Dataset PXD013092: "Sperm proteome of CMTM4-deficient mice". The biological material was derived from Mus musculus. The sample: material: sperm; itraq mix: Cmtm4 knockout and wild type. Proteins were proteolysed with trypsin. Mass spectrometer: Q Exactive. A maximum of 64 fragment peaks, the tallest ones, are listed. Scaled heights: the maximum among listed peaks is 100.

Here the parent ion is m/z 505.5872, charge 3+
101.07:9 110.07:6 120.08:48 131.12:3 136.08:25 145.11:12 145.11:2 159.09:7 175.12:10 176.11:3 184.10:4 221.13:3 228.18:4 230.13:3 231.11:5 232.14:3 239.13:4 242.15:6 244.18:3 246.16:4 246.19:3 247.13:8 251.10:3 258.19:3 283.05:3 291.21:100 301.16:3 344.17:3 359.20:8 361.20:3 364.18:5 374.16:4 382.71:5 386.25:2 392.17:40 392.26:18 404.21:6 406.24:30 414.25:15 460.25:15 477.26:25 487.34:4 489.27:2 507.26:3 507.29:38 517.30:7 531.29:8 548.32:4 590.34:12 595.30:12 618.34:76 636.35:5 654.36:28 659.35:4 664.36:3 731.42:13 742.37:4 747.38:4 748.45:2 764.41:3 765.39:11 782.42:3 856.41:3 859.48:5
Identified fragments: y1 = 175.12 | y2 = 361.20 | y4 = 595.30 | y5 = 742.37 | y6 = 856.41 | b1 = 244.18 | b3 = 460.25 | b4 = 531.29 | b5 = 659.35 | y2-NH3 = 344.17 | imm. Q = 101.07 | imm. F = 120.08 | imm. W = 159.09 | tag ion = 145.11
First choice: (itraq4)-VTDAQNFSFWR
Estimated confidence: 95%
Competing matches: -
Calculated mass: 1513.7436 Da
Error: -2.5 ppm
Explained intensity: 20%
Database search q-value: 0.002
Peptide ends: one end was not made by the enzyme
Stretches of unproven order: T2-D3, S8-F9